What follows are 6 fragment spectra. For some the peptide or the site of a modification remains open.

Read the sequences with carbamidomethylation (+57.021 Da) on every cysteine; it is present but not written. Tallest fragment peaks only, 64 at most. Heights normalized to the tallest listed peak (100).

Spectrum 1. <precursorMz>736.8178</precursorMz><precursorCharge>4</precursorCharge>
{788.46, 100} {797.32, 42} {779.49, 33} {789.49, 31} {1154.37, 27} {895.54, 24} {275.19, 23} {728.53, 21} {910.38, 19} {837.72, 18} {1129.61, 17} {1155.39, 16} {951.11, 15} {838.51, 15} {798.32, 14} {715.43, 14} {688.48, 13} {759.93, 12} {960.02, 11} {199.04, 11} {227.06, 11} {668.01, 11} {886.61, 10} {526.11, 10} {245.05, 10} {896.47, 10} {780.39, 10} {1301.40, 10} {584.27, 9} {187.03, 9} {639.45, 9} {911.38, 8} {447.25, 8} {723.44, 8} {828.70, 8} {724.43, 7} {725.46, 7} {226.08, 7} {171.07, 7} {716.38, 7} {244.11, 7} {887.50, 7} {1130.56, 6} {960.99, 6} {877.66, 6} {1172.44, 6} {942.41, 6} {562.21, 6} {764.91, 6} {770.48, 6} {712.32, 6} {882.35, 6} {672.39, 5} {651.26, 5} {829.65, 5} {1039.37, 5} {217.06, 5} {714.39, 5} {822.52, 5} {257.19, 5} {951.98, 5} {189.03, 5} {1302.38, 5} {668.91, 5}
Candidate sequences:
- ESEDKPEIEDVGS[Phospho]DEEEEKKDGDKK (almost certain)
Intensity explained: 43%
Peak assignments:
- y2 +KK, 275.19
- y4 +GD, 447.25
- y5 +D, 562.21
- y11++, 668.01
- b2 +ES, 217.06
- b10, 1172.44
- y2-H2O, 257.19
- y6-H2O, 672.39
- y13-H3PO4++, 759.93
- y14-H3PO4++, 788.46
- y16-H3PO4++, 895.54
- y17-H3PO4++, 960.02
- y20-H3PO4++, 1129.61
- b2-H2O, 199.04
- b9-H2O, 1039.37
- b10-H2O, 1154.37
- a2, 189.03
- y14++ or y15-H3PO4++, 837.72
- b8-H2O or y23+++, 910.38
- b10-H2O isotope, 1155.39

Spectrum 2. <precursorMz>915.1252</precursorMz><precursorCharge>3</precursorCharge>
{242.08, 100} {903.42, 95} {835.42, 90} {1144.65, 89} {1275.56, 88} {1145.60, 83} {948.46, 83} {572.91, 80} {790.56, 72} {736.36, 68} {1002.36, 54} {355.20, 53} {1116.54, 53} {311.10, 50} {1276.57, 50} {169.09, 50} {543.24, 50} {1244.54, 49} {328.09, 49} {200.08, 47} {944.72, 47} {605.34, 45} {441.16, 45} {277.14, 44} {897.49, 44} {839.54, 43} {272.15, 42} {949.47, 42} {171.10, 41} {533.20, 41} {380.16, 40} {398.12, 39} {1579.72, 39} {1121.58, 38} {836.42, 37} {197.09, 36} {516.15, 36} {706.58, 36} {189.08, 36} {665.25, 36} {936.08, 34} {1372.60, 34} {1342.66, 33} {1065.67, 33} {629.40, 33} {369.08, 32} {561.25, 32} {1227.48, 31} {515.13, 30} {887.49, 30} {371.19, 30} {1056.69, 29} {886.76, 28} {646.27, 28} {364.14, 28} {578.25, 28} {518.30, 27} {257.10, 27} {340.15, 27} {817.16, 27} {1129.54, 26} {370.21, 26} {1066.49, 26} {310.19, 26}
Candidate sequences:
- STAQQELDGK[Label:13C(6)15N(2)]PAS[Phospho]PTPVIVASHTANK[Label:13C(6)15N(2)] (highly likely)
- STAQQELDGK[Label:13C(6)15N(2)]PASPT[Phospho]PVIVASHTANK[Label:13C(6)15N(2)] (less likely)
Intensity explained: 37%
Peak assignments, assuming the first:
- y3 +ANK[Label:13C(6)15N(2)], 340.15
- y4 +T, 441.16
- y5 +H, 578.25
- y6 +S, 665.25
- y7 +A, 736.36
- y8 +V, 835.42
- y9 +I, 948.46
- y11 +PV, 1144.65
- y13 +PT, 1342.66
- y16++ +PAS[Phospho], 839.54
- y17+++ +K[Label:13C(6)15N(2)], 605.34
- y18++ +G, 936.08
- b2 +ST, 189.08
- b5 +AQQ, 516.15
- y18-H3PO4++, 887.49
- y21-H3PO4++, 1065.67
- y22-H3PO4++, 1129.54
- b3-H2O, 242.08
- b4-NH3, 371.19
- y11++ or y17-H3PO4+++, 572.91
- y8 isotope, 836.42
- y9 isotope, 949.47

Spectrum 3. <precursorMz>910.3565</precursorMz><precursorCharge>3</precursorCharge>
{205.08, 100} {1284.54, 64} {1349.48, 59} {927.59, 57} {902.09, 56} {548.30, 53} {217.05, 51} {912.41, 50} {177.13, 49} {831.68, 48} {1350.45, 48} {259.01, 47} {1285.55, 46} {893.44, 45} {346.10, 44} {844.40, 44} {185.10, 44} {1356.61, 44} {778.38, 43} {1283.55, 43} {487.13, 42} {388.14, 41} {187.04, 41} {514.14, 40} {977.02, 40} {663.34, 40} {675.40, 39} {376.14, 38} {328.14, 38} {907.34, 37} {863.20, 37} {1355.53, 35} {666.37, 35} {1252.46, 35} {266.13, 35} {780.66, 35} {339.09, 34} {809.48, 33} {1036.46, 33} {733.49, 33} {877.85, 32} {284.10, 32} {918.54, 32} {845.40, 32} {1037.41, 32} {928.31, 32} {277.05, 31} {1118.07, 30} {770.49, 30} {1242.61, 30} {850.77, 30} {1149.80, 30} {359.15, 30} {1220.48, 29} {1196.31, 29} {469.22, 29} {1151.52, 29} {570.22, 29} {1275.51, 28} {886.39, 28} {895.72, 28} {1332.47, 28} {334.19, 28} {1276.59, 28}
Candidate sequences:
- FGESEEVEM[Oxidation]EVES[Phospho]DEEDDK[Label:13C(6)15N(2)]QEK[Label:13C(6)15N(2)] (almost certain)
Intensity explained: 26%
Peak assignments:
- y2 +EK[Label:13C(6)15N(2)], 284.10
- y4 +K[Label:13C(6)15N(2)]Q, 548.30
- y5 +D, 663.34
- y8 +EED, 1036.46
- y9 +D, 1151.52
- y18+++, 770.49
- b2 +FG, 205.08
- b3 +E, 334.19
- y10-H3PO4, 1220.48
- y19-H3PO4++, 1149.80
- y21-H3PO4++, 1242.61
- a2, 177.13
- y6 or b7, 778.38
- y7 or b8, 907.34
- b16-H3PO4++ or y15-H3PO4++, 927.59
- p-H3PO4+++, 877.85

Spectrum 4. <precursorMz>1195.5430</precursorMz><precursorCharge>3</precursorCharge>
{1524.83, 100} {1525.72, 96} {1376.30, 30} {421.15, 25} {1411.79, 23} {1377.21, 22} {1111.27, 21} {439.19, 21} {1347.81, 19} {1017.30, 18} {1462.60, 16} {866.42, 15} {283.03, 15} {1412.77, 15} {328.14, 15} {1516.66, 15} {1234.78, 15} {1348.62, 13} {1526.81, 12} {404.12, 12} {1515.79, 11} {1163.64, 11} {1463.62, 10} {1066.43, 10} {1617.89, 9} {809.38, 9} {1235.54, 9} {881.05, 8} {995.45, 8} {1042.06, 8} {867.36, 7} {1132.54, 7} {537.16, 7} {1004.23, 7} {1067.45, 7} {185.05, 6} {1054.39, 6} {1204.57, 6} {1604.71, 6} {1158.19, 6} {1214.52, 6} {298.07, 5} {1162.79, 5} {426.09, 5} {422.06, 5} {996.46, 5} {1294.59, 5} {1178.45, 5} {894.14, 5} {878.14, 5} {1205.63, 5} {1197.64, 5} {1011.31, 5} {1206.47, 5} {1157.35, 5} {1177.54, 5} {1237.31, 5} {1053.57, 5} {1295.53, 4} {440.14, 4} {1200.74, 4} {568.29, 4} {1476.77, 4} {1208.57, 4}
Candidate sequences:
- SS[Phospho]PGQPEAGPEGAQER[Label:13C(6)15N(4)]PSQAAPAVEAEGPGSSQAPR[Label:13C(6)15N(4)] (more likely than not)
- S[Phospho]SPGQPEAGPEGAQER[Label:13C(6)15N(4)]PSQAAPAVEAEGPGSSQAPR[Label:13C(6)15N(4)] (less likely)
Peak assignments, assuming the first:
- y1 +R[Label:13C(6)15N(4)], 185.05
- y5, 568.29
- y6++ +S, 328.14
- y8 +PG, 809.38
- y9 +G, 866.42
- y10 +E, 995.45
- y11 +A, 1066.43
- y13 +VE, 1294.59
- y15 +PA, 1462.60
- y17 +AA, 1604.71
- y21++, 1042.06
- y25++, 1234.78
- y27++ +PE, 1347.81
- y28++ +G, 1376.30
- y29++ +A, 1411.79
- y31++ +PE, 1524.83
- b5, 537.16
- y12-H2O, 1177.54
- y12-NH3, 1178.45
- y16-NH3, 1516.66
- b5-H3PO4, 439.19
- b12-NH3, 1157.35
- b18-H3PO4++, 878.14
- b20-H2O++ or y31+++, 1017.30
- y31-H2O++ or y16-H2O, 1515.79
- b5-H3PO4 isotope, 440.14
- y9 isotope, 867.36
- y10 isotope, 996.46
- y11 isotope, 1067.45
- y15 isotope, 1463.62

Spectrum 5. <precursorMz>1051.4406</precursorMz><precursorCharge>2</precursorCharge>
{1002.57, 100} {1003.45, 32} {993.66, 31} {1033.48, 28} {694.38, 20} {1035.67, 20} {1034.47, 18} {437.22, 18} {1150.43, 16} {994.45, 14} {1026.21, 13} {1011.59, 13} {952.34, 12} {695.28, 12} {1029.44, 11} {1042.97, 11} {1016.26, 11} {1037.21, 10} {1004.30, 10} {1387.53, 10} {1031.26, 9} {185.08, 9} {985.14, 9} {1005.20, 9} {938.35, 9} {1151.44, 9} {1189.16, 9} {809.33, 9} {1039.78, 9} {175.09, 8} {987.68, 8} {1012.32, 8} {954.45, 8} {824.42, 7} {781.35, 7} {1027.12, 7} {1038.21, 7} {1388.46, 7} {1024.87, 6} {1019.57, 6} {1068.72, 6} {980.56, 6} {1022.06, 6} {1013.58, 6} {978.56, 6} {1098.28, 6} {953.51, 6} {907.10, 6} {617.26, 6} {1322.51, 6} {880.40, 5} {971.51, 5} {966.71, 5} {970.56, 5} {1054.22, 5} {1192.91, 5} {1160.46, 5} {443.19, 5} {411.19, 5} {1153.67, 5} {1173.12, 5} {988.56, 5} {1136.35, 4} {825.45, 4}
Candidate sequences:
- ER[Label:13C(6)15N(4)]DHS[Phospho]PTPSVFNSDEER[Label:13C(6)15N(4)] (highly likely)
Intensity explained: 25%
Peak assignments:
- y1 +R[Label:13C(6)15N(4)], 185.08
- y3 +EE, 443.19
- y12, 1387.53
- y12++, 694.38
- b3 +ER[Label:13C(6)15N(4)]D, 411.19
- b5-H3PO4, 617.26
- b10-H3PO4, 1098.28
- b14-H3PO4++, 781.35
- p-H3PO4++, 1002.57
- y12 isotope, 1388.46

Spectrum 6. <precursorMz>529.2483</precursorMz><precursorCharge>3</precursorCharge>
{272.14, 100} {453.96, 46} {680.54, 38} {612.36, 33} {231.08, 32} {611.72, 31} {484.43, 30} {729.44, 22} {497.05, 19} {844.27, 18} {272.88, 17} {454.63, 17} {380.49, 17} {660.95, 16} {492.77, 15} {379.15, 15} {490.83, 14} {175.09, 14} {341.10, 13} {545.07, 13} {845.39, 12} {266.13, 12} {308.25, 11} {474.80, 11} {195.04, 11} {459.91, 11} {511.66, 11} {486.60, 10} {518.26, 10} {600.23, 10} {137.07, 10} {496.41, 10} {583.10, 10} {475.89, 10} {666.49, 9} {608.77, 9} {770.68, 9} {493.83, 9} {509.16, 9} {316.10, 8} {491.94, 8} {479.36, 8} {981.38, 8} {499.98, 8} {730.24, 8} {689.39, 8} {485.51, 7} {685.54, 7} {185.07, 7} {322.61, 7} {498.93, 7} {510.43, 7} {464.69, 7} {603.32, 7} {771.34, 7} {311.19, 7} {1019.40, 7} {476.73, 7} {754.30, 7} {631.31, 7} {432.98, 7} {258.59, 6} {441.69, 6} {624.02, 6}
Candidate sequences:
- KHGLAHDEMKS[Phospho]PR (almost certain)
Intensity explained: 40%
Peak assignments:
- y1 +R, 175.09
- y2 +P, 272.14
- y11++, 660.95
- b2 +KH, 266.13
- b6++, 322.61
- b7++ +D, 380.49
- b9 +EM, 1019.40
- b9++, 510.43
- y3-H3PO4, 341.10
- y5-H3PO4, 600.23
- y8-H3PO4, 981.38
- y11-H3PO4++, 611.72
- y12-H3PO4++, 680.54
- y12-H3PO4+++, 453.96
- b11-H3PO4++, 608.77
- y12++ or y6-H3PO4, 729.44

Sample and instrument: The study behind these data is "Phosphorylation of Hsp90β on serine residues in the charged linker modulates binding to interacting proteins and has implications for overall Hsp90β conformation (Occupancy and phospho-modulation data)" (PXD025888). Sample source (organism): Homo sapiens. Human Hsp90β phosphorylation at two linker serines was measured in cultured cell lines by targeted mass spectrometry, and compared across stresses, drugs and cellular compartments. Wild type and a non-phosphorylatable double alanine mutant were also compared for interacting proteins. The mass spectrometer used for acquisition was Orbitrap Fusion. Fragments were measured at unit resolution, so match them within 0.5 m/z.